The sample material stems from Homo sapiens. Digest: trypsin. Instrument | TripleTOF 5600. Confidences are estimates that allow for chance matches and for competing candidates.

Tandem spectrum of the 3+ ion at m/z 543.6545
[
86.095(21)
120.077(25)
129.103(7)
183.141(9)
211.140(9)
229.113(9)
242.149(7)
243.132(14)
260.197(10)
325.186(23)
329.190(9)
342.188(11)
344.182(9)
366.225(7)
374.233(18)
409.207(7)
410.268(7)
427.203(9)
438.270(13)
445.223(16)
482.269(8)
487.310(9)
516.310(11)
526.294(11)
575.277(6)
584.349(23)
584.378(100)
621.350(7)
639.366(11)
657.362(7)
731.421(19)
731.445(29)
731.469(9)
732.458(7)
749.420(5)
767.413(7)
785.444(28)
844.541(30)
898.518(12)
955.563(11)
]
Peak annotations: Imm-L/I 86.095; y(1)-18 129.103; int LQ 242.149; int LE 243.132; y(2) 260.197; int PIN 325.186; int TLE 344.182; y(6)^2 366.225; y(3) 374.233; int PINI 438.270; b(4) 445.223; b(5)-18 526.294; y(10)-17^2 584.349; y(5) 584.378; b(6)-18 639.366; y(6) 731.445; b(7) 785.444; y(7) 844.541; b(8) 898.518; y(8)-17 955.563
Putative peptide: TTLEVLQLFPINIK, very likely
Modified residues: none | Theoretical neutral mass: 1627.9549 Da | Intensity explained: 68% | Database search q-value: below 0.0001 | Residues whose order the peaks leave open: T1-E4, V5-Q7, P10-I11, I13-K14